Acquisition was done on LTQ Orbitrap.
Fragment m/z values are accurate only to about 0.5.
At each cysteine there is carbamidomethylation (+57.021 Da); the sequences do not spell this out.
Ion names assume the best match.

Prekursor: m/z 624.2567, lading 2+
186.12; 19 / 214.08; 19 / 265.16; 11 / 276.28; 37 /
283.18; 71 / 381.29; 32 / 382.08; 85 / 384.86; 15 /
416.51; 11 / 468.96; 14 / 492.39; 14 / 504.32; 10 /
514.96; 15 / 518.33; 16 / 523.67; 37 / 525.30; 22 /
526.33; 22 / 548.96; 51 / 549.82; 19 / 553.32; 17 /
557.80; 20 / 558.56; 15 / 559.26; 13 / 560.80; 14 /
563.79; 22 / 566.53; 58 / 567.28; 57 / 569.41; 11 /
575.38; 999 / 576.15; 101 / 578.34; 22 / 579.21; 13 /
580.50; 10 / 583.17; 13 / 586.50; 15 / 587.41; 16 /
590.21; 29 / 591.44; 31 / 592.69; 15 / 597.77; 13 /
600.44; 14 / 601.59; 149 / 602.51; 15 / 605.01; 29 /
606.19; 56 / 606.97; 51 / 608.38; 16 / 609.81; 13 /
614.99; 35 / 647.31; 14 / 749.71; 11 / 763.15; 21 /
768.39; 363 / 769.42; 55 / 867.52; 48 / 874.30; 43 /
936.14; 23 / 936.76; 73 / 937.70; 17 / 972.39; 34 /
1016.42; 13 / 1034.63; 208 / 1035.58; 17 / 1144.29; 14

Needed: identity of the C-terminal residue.
Arginine, written R.

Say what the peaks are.
y(2) +TR = 276.28 | y(5) +PVE = 601.59 | y(6) +S[Phospho] = 768.39 | y(7) +V = 867.52 | y(8) +S[Phospho] = 1034.63 | y(9)²⁺ +V = 567.28 | b(3) +NVS[Phospho] = 381.29 | b(8) = 972.39 | b(3)-H3PO4 = 283.18 | b(4)-H3PO4 = 382.08 | b(8)-H3PO4 = 874.30 | precursor-H3PO4²⁺ = 575.38 | y(5) M+1 = 602.51

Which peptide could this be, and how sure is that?
  NVS[Phospho]VS[Phospho]PVETR, 0.99

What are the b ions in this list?
b3 and b8.

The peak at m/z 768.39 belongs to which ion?
The peak at m/z 768.39 is y(6): the last 6 residues (SPVETR), charge 1+.

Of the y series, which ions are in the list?
y2, y5, y6, y7, y8 and y9.